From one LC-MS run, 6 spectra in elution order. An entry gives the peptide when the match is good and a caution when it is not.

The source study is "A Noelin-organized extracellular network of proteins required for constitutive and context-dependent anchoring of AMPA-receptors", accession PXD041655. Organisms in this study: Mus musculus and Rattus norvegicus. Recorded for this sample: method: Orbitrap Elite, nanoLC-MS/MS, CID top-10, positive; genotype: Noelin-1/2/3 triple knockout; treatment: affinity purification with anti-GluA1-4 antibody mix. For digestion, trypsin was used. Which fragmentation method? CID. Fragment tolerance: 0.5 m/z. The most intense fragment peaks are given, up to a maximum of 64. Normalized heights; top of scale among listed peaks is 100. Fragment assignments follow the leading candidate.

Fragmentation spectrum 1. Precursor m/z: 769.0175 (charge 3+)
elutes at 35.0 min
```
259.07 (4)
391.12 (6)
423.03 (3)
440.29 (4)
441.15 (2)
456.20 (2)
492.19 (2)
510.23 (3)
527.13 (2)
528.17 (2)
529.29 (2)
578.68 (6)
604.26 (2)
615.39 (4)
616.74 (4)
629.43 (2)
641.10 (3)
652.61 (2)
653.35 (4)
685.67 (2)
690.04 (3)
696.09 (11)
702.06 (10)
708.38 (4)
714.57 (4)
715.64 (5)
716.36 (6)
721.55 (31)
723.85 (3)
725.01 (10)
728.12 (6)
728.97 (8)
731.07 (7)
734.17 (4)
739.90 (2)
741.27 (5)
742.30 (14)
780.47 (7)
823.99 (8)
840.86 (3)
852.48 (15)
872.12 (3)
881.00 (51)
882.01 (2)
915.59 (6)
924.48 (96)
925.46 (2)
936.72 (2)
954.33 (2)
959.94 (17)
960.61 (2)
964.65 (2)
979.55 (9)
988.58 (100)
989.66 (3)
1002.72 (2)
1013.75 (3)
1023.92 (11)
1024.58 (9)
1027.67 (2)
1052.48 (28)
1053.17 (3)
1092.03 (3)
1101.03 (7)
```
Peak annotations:
* 988.58 = y21(2+)
* 924.48 = y19(2+)
* 881.00 = y18(2+)
* 721.55 = y6
* 1052.48 = y23(2+)
* 959.94 = y20(2+)
* 852.48 = y17(2+)
* 1023.92 = y22(2+)
* 696.09 = y23-H2O(3+)
* 702.06 = y23(3+)
* 979.55 = y21-H2O(2+)
* 823.99 = y16(2+)
* 780.47 = y15(2+)
* 391.12 = y3
* 708.38 = y13(2+)
* 259.07 = b3
Proposed sequence: NSGAGASGGSGSGEN[Ammonia-loss]GRVVSQDFPK [possible, 60%] / NSGAGASGGSGSGENGRVVSQ[Ammonia-loss]DFPK [unlikely, 10%] / something unlisted [unlikely, 30%]

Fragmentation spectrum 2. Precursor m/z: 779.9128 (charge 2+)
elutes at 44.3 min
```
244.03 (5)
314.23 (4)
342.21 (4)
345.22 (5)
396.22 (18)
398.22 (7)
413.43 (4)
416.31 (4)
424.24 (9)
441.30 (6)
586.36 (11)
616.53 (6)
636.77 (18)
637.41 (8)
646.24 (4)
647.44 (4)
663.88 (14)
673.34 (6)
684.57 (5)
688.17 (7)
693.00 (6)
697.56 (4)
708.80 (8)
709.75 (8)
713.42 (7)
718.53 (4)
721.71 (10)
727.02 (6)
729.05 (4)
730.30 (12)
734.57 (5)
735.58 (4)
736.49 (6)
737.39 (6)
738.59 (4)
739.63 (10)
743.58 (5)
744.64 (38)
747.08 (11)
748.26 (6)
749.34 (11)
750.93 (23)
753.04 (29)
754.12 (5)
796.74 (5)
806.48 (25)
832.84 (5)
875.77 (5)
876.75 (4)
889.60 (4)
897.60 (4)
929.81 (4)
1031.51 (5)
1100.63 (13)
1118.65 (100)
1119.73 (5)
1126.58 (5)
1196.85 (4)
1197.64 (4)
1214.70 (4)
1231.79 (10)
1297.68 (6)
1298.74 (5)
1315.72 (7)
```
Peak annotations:
* 1118.65 = y11
* 806.48 = y8
* 1100.63 = y11-H2O
* 730.30 = y15(2+)
* 749.34 = y7
* 586.36 = y6
* 1231.79 = y12
* 424.24 = b5-NH3
* 1315.72 = b14
* 398.22 = y4-H2O
* 616.53 = y12(2+)
* 1297.68 = b14-H2O
* 441.30 = b5
* 736.49 = b8-NH3
* 1119.73 = y11 13C
* 345.22 = y3
* 1126.58 = b12-NH3
* 416.31 = y4
* 1197.64 = b13-NH3
* 413.43 = a5
Proposed sequence: VGGNLD[Dehydrated]SKGYGIATPK [unlikely, 35%] / VGGNLDS[Dehydrated]KGYGIATPK [unlikely, 20%] / something unlisted [possible, 45%]

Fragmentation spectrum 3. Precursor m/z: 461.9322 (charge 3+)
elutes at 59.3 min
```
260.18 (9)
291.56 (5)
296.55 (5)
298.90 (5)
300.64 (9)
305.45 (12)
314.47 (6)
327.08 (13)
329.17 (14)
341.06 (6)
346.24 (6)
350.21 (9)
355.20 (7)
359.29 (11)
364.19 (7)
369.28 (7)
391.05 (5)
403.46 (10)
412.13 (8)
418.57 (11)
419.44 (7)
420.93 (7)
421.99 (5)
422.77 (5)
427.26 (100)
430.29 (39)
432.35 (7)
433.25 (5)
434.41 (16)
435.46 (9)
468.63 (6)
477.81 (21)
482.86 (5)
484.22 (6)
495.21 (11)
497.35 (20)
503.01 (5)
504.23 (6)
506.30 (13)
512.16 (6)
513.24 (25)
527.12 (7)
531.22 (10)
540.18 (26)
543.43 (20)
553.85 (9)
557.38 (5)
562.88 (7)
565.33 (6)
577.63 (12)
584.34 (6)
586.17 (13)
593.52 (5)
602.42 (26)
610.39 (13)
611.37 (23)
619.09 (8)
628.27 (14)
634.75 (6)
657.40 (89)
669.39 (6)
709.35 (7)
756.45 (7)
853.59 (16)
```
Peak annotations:
* 427.26 = y8(2+)
* 657.40 = y6
* 430.29 = y4
* 513.24 = b6-H2O or b11(2+)
* 477.81 = y9(2+) or b10(2+)
* 543.43 = y5
* 497.35 = y10-H2O(2+)
* 853.59 = y8
* 628.27 = b7
* 506.30 = y10(2+)
* 610.39 = b13-H2O(2+) or b7-H2O
* 359.29 = y3
* 531.22 = b6
* 260.18 = y2
* 553.85 = b12-H2O(2+) or y11-H2O(2+)
* 709.35 = b8-H2O
* 756.45 = y7
* 364.19 = b8(2+)
Proposed sequence: GSS[Formyl]LGTPVNLAVLK [unlikely, 35%] / GS[Formyl]SLGTPVNLAVLK [unlikely, 30%] / [Formyl]-GSSLGTPVNLAVLK [unlikely, 15%] / GSSLGT[Formyl]PVNLAVLK [unlikely, 5%]

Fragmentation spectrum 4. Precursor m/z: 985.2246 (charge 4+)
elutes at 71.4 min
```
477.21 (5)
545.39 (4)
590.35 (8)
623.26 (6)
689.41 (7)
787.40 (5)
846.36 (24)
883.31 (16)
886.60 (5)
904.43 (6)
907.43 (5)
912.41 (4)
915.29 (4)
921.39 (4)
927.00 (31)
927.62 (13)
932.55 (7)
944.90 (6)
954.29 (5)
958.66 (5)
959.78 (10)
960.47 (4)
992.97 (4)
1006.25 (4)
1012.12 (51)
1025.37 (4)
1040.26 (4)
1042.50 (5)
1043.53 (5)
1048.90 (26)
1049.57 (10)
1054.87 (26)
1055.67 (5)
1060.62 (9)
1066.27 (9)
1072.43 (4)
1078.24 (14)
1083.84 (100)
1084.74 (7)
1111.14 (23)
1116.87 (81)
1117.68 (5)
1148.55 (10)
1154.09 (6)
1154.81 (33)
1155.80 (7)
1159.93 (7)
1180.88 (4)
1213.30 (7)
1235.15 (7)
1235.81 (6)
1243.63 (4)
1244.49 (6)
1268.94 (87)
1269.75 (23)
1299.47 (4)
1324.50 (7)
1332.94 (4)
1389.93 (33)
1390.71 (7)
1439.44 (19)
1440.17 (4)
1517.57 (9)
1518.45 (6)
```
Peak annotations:
* 1083.84 = y27(3+)
* 1268.94 = y20(2+)
* 1116.87 = y28(3+)
* 1012.12 = y25(3+)
* 1389.93 = y22(2+)
* 927.00 = y22(3+)
* 1054.87 = y26(3+)
* 1048.90 = y26-H2O(3+) or y26-NH3(3+)
* 846.36 = y20(3+)
* 1439.44 = y23(2+)
* 1148.55 = y29-H2O(3+) or b29(3+)
* 1517.57 = y25(2+)
* 1060.62 = b10
* 590.35 = b5
* 689.41 = b6
* 623.26 = y5
* 904.43 = b8
* 1043.53 = b10-NH3
* 1042.50 = b10-H2O
* 886.60 = b8-H2O
* 960.47 = b17(2+)
* 912.41 = y7
* 1332.94 = y21(2+)
Proposed sequence: YAELLVSQGVVNQPEYEEEISKYDKIC[Carbamidomethyl]EEAFTR picked at isotope +1 [probable, 85%] / something unlisted [unlikely, 15%]
Theoretical neutral mass: 3935.8775 Da
Share of listed intensity explained: 63%
Backbone bonds with an ion: 11 of 32

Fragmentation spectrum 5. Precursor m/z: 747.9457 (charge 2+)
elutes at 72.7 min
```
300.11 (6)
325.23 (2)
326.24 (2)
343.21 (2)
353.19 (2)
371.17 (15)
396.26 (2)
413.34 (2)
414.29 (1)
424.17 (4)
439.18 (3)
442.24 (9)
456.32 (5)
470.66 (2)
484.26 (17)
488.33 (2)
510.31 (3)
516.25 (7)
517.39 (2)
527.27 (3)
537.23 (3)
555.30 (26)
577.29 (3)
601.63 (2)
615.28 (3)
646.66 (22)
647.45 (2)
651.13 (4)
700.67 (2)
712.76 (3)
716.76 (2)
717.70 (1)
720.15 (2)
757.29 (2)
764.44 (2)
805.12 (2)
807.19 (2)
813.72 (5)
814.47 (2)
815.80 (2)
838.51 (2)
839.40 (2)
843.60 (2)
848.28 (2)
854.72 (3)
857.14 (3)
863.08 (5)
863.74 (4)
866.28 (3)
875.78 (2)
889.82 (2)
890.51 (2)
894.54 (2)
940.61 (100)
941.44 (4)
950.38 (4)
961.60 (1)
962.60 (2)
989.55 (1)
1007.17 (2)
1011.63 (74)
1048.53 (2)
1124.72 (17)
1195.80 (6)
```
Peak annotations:
* 940.61 = y8
* 1011.63 = y9
* 555.30 = b6
* 1124.72 = y10
* 484.26 = b5
* 371.17 = b4
* 300.11 = b3
* 1195.80 = y11
* 456.32 = a5
* 941.44 = y8 13C
* 527.27 = a6
* 537.23 = b6-H2O
* 488.33 = y4
* 894.54 = b9
* 843.60 = y7
Proposed sequence: ADIAIAPLT[Formyl]ITLVR [possible, 50%] / ADIAIAPLTIT[Formyl]LVR [unlikely, 35%] / something unlisted [unlikely, 15%]

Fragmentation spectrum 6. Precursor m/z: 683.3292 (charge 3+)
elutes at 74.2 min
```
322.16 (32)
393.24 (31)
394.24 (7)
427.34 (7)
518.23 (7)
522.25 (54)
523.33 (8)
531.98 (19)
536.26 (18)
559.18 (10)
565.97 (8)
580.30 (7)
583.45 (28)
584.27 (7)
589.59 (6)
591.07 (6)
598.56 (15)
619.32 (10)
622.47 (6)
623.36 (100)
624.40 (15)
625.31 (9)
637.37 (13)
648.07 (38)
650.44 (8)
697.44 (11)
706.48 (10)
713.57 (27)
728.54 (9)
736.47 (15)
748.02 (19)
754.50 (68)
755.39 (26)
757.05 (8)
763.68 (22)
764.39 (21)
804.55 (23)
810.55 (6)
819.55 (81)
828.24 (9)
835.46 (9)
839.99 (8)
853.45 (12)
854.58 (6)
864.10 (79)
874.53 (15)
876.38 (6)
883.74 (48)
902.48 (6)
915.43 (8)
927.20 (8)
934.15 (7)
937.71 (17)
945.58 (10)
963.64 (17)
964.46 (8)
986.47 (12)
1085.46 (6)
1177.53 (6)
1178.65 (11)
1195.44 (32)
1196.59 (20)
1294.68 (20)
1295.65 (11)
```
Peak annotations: no assignments
Proposed sequence: unknown